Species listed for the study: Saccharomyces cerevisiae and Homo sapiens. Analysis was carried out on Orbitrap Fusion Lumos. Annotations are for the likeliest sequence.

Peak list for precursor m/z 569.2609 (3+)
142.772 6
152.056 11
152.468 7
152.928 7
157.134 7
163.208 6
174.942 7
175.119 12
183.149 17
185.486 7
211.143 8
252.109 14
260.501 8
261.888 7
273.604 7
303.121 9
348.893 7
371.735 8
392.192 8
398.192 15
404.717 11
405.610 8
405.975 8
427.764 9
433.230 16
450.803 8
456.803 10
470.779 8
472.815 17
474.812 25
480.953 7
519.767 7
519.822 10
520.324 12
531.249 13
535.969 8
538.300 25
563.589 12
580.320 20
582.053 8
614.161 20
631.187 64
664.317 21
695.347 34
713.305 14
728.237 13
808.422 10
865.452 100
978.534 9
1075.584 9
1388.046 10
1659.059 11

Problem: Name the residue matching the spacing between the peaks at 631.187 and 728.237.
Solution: gap=97.050; residue=proline (P); residue mass=97.053

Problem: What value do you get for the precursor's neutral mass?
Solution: Neutral mass = 3 × (m/z − 1.00728) = 1704.761 Da.

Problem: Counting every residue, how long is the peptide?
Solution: It contains 14 residues.

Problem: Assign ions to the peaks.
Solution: y1 (175.119), y4 (580.320), y5 (695.347), y6 (808.422), y6²⁺ (404.717), y7 (865.452), y7²⁺ (433.230), y8 (978.534), y9 (1075.584), y9²⁺ (538.300), y13³⁺ (531.249), b2 (252.109), b5 (631.187), b6 (728.237), b5-NH3 (614.161), precursor-NH3³⁺ (563.589), int. PI-CO (183.149), int. PI (211.143)

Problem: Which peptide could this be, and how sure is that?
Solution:
1. NHS[+79.9663]PDPIGIDNYKR (0.99)